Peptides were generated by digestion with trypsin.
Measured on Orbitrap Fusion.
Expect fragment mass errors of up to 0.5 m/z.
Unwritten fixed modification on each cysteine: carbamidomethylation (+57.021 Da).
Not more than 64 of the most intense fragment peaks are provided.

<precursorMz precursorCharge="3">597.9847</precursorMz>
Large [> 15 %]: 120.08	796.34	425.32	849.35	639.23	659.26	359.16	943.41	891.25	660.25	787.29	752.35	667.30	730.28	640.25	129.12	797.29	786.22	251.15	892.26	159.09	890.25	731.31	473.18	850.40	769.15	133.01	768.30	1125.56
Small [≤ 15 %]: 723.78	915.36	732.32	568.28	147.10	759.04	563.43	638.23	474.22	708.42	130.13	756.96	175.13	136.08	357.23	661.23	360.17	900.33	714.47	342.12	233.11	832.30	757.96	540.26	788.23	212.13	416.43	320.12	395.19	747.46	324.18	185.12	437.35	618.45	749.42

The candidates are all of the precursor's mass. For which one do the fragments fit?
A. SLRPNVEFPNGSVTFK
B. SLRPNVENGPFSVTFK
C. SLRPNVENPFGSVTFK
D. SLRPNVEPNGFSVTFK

A; SLRPNVEFPNGSVTFK.

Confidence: 0.99
Peak labels: 120.08 is imm. F, 147.10 is y1, 357.23 is b3, 395.19 is y3, 425.32 is y8++, 540.26 is a5, 563.43 is y10++, 568.28 is b5, 638.23 is y6, 639.23 is a6, 667.30 is b6, 752.35 is y7, 796.34 is b7 or y14++, 832.30 is y8-NH3, 849.35 is y8, 850.40 is y8 13C, 943.41 is b8, 1125.56 is y10